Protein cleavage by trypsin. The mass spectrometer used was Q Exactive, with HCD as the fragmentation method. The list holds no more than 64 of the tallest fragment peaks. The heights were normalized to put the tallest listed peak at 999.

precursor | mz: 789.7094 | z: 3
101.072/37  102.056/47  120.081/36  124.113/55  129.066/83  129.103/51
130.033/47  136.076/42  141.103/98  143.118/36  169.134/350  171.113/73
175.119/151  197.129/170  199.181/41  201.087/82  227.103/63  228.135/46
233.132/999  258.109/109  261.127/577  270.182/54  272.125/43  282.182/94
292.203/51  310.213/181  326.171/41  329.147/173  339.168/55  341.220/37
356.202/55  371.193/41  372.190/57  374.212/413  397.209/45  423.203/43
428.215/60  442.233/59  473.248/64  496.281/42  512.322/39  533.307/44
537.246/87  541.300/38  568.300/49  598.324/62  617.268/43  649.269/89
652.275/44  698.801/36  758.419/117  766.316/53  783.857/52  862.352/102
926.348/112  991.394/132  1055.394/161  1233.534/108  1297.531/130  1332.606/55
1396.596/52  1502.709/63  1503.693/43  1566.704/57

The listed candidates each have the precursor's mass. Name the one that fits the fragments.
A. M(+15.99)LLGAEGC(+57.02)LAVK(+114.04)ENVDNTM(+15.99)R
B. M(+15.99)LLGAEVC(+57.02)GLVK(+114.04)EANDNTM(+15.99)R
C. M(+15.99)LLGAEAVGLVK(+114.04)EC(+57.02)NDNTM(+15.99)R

C; M(+15.99)LLGAEAVGLVK(+114.04)EC(+57.02)NDNTM(+15.99)R. How many b and y ions match? 7 for A, 7 for B and 15 for C.

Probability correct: 99%
Assignments: 233.132 a2 | 261.127 b2 | 374.212 b3 | 310.213 b3-64 | 329.147 int. GAEA | 197.129 b2-64 | 1055.394 y8 | 175.119 y1 | 991.394 y8-64 | 1297.531 y9 | 926.348 y7 | 258.109 int. GAE | 1233.534 y9-64 | 862.352 y7-64 | 649.269 y9(2+) | 537.246 y4 | 129.066 int. GA | 201.087 int. AE | 171.113 int. LG | 473.248 y4-64 | 1502.709 y12-64 | 1566.704 y12 | 372.190 int. K(+114.04)E | 1332.606 y10-64 | 356.202 b3-18 | 270.182 int. VGL | 766.316 y6 | 783.857 y12(2+) | 1396.596 y10 | 102.056 immonium E | 228.135 int. AVG | 652.275 y5 | 617.268 y9-64(2+) | 272.125 int. AEA | 423.203 y3 | 371.193 int. LGAE | 512.322 int. GLVK(+114.04) | 101.072 int. GA-28 | 341.220 int. AVGL | 698.801 y10(2+) | 143.118 int. LG-28